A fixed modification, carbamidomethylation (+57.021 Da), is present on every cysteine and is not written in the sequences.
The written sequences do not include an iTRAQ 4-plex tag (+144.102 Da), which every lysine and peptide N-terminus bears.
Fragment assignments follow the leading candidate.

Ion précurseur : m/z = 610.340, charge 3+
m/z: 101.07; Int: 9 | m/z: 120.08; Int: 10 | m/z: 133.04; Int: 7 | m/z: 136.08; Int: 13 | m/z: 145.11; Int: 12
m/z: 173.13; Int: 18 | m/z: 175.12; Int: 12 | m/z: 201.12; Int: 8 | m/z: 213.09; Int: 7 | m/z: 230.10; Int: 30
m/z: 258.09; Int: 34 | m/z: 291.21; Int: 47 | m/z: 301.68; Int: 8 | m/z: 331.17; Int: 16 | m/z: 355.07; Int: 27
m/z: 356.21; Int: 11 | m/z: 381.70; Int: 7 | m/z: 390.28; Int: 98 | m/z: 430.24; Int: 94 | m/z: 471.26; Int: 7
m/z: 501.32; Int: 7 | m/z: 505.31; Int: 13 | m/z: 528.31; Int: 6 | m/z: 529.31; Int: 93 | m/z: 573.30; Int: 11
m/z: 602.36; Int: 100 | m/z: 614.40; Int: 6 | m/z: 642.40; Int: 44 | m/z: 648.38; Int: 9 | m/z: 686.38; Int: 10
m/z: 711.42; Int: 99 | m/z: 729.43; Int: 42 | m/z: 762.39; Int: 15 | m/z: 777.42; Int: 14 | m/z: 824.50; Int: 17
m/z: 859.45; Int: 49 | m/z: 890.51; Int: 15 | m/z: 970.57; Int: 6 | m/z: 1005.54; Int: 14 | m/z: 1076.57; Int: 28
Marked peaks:
mz,ion
291.21,y1
390.28,y2
505.31,y3
602.36,y4
301.68,y4(2+)
762.39,y5
381.70,y5(2+)
859.45,y6
430.24,b3
529.31,b4
642.40,b5
729.43,b6
970.57,b8
711.42,b6-H2O
824.50,b7-H2O
501.32,a4
614.40,a5
173.13,internal-IS-CO
201.12,internal-IS
213.09,internal-PD
230.10,internal-PC-CO
258.09,internal-PC
101.07,imm Q
133.04,imm C(cam)
145.11,intact tag
Rank 1: LGDVISIQPCPDVK (firm)
Elemental formula: C75[13C]6H137N19[15N]2O24S | Bond coverage: 10 of 13 | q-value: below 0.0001 | Taxon: Mus musculus

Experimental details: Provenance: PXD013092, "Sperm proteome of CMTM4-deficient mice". The material is from Mus musculus. Recorded for this sample: material: sperm; itraq mix: Cmtm4 knockout and wild type. Protease: trypsin. Recorded on Q Exactive.